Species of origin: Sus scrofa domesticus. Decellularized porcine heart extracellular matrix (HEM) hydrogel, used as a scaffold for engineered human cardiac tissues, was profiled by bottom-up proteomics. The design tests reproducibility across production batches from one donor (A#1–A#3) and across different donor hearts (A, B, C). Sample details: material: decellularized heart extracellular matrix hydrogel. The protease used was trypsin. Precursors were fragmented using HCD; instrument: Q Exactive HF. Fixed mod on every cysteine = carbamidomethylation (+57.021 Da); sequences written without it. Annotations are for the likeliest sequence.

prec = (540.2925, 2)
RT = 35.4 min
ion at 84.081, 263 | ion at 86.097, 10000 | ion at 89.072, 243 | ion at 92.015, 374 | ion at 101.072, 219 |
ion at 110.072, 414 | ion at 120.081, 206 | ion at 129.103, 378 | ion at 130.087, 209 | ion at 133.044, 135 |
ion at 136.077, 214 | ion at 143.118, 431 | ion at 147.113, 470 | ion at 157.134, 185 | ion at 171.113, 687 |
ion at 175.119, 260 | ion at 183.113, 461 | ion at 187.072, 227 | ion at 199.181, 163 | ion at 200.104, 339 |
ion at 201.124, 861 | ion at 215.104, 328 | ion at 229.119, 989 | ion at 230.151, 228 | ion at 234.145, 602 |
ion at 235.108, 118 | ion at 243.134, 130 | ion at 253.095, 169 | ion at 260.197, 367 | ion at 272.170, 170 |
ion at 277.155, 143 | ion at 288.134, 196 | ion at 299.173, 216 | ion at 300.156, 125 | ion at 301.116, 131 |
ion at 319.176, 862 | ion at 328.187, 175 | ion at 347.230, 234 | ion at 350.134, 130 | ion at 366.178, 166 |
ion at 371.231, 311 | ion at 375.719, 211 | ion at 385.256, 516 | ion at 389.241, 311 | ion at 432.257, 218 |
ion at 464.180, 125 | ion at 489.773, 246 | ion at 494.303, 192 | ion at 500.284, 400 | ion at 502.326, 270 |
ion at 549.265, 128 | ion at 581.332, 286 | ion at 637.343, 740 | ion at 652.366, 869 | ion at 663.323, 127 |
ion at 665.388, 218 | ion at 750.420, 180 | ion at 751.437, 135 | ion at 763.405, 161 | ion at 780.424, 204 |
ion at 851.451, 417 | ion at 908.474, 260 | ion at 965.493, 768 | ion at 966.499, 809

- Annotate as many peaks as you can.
    147.113 y(1)
  234.145 y(2)
  347.230 y(3)
  494.303 y(4)
  581.332 y(5)
  652.366 y(6)
  780.424 y(7)
  851.451 y(8)
  966.499 y(9)
  229.119 b(2)
  300.156 b(3)
  129.103 y(1)-H2O
  130.087 y(1)-NH3
  763.405 y(7)-NH3
  201.124 a(2)
  187.072 internal-DA
  200.104 internal-AQ
  235.108 internal-SF
  84.081 imm K-NH3
  86.097 imm L/I
  101.072 imm Q
  120.081 imm F

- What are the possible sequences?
  LDAQASFLSK
How sure: 0.99
Apparently also in the isolation window: VDIIHDLPR (2+), giving y(1) 175.119, b(2) 215.104, y(2) 272.170, b(3) 328.187, y(3) 385.256, y(4) 500.284, y(5) 637.343